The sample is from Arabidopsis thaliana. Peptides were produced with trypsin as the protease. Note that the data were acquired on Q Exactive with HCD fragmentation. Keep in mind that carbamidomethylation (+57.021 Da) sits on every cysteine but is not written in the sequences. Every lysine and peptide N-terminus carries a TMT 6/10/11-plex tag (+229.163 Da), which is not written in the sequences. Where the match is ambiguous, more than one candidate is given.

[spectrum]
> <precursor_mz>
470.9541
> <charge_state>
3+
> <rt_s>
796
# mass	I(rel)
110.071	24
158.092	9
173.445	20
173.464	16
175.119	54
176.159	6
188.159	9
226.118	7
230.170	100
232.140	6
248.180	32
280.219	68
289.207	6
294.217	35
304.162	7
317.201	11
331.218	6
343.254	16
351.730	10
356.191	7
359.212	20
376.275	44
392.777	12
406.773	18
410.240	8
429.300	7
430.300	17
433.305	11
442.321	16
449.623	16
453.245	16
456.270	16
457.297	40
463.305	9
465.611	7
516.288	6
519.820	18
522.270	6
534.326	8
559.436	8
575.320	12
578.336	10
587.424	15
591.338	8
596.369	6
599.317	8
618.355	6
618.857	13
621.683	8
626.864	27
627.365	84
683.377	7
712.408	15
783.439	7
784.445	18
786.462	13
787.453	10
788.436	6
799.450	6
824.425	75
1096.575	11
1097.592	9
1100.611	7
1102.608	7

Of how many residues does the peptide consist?
Length: 8 residues.

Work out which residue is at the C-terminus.
R, that is, arginine.

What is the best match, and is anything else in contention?
1) KPQEPPTR, 0.95

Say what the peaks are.
158.092: y1-17, 175.119: y1, 230.170: cleaved tag, 294.217: b1^2, 356.191: y3-17, 406.773: b3^2, 453.245: y4-17, 519.820: b5^2, 559.436: a1, 587.424: b1, 599.317: y5, 824.425: y7

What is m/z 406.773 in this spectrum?
m/z 406.773 is identified as b3^2, representing the first 3 residues (KPQ), charge 2+.

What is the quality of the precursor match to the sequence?
The m/z calculates to 470.9538, so the error is +0.6 ppm.